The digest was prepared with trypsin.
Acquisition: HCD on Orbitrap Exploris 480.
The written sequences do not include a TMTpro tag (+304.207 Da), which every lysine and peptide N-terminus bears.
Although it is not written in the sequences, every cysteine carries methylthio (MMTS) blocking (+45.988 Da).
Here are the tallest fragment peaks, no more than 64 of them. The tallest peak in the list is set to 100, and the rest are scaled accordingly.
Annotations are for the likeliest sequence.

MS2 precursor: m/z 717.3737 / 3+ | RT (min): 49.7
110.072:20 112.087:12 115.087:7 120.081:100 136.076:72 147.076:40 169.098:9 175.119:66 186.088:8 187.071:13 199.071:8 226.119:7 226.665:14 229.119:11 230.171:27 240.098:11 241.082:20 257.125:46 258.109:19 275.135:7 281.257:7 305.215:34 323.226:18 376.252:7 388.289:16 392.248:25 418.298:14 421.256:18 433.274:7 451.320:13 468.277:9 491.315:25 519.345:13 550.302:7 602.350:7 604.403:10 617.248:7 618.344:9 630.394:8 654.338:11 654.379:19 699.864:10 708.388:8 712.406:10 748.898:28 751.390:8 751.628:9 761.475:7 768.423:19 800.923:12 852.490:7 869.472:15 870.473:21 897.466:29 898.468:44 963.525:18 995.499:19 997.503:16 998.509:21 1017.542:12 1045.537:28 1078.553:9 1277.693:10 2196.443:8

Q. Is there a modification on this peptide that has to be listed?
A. Nope.

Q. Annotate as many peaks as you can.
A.
- 175.119: y_1 +R
- 421.256: y_3 +FV
- 550.302: y_4 +E
- 963.525: y_9
- 1078.553: y_10 +D
- 748.898: y_13(2+) +VYR
- 468.277: b_1 +Y
- 654.338: b_3 +AD
- 751.390: b_11(2+)
- 800.923: b_12(2+) +V
- 898.468: b_5-H2O
- 112.087: immonium R-NH3
- 120.081: immonium F
- 136.076: immonium Y
- 305.215: whole tag

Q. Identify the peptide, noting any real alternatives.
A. YADVYRDGTGVVEFVR
Match confidence: almost certain